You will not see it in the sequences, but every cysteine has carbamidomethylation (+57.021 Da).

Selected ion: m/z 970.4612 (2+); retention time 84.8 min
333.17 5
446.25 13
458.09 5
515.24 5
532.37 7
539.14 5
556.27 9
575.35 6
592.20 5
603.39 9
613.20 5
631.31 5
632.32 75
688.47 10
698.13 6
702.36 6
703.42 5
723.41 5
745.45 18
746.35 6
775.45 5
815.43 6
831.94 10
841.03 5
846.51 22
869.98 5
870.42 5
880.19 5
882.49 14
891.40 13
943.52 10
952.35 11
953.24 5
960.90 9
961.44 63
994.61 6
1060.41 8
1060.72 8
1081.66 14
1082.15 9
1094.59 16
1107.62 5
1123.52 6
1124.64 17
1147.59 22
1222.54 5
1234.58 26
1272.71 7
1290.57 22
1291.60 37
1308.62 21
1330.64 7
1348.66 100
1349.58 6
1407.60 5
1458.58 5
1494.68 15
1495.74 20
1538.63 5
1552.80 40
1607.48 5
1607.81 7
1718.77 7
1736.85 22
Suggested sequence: ASTQGFGGSSVDTIGELEGK
Estimated confidence: 99%
Also possible: none in contention
Elemental formula: C81H130N22O33
Error: -4.7 ppm
Residues the ladder does not order: A1-S2, V11-D12, G15-E16, G19-K20
Ion assignments:
m/z 333.17: y3+
m/z 446.25: y4+
m/z 632.32: y6+
m/z 745.45: y7+
m/z 846.51: y8+
m/z 1060.72: y10+
m/z 1147.59: y11+
m/z 1234.58: y12+
m/z 1291.60: y13+
m/z 1348.66: y14+
m/z 1495.74: y15+
m/z 1552.80: y16+
m/z 841.03: y17++
m/z 891.40: y18++
m/z 592.20: b6+
m/z 1094.59: b12+
m/z 1308.62: b14+
m/z 1494.68: b16+
m/z 1607.81: b17+
m/z 1736.85: b18+
m/z 943.52: y9-H2O+
m/z 1330.64: y14-H2O+
m/z 831.94: y17-H2O++
m/z 882.49: y18-H2O++
m/z 631.31: b7-H2O+
m/z 775.45: b9-H2O+
m/z 1290.57: b14-H2O+
m/z 1718.77: b18-H2O+
m/z 746.35: y7+ iso1
m/z 1349.58: y14+ iso1

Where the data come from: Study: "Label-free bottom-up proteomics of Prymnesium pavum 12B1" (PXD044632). Species of origin: Prymnesium parvum. Conditions of this sample: strain: 12B1; material: lyophilized cell pellet; extract: tryptic peptides (urea/SDS lysate). Digestion of the proteins employed trypsin. The mass spectrometer used was Orbitrap Fusion, with CID as the fragmentation method. Fragments were measured at unit resolution, so match them within 0.5 m/z.